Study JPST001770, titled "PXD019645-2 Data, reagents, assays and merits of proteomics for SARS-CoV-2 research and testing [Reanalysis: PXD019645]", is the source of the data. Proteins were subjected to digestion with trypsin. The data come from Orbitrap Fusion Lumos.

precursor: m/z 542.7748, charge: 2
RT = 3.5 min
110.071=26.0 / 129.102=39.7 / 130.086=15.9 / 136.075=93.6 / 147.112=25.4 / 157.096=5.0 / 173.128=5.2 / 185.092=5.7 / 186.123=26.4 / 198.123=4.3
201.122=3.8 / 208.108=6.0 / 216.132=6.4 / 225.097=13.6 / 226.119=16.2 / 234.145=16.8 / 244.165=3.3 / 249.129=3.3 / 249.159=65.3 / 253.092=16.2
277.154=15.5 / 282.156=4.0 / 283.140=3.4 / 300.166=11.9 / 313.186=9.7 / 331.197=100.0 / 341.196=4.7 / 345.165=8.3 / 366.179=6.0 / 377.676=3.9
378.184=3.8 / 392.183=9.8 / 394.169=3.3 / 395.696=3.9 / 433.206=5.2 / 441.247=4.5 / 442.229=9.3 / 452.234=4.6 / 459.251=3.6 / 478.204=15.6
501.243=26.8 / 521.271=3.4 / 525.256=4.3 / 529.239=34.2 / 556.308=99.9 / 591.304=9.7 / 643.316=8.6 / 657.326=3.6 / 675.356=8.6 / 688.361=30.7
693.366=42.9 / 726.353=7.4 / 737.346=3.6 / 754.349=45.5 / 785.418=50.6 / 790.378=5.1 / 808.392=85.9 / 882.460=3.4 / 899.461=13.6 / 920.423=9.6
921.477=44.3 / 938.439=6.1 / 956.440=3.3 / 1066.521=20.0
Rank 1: YLDHPQPSK - 0.99
Chemical formula: C49H73N13O15; Precursor error: +0.1 ppm; Bond coverage: 8 of 8; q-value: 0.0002; Residues the ladder does not order: none
Ions assigned: 331.197 [y(3)], 556.308 [y(5)], 136.075 [imm Y], 808.392 [y(7)], 249.159 [a(2)], 754.349 [b(6)], 921.477 [y(8)], 693.366 [y(6)], 129.102 [y(1)-H2O], 529.239 [b(4)], 501.243 [a(4)], 110.071 [imm H], 147.112 [y(1)], 234.145 [y(2)], 253.092 [int DH], 226.119 [int PQ], 130.086 [y(1)-NH3], 478.204 [int DHPQ], 277.154 [b(2)], 225.097 [int DH-CO], 392.183 [b(3)], 313.186 [y(3)-H2O], 920.423 [b(8)-H2O], 442.229 [y(4)-NH3], 675.356 [y(6)-H2O], 726.353 [a(6)], 216.132 [y(2)-H2O], 938.439 [b(8)], 366.179 [int LDH], 185.092 [int PS], 790.378 [y(7)-H2O], 157.096 [int PS-CO], 452.234 [y(8)-H2O²⁺], 441.247 [y(4)-H2O], 198.123 [int PQ-CO], 395.696 [y(7)-H2O²⁺], 377.676 [b(6)²⁺], 459.251 [y(4)]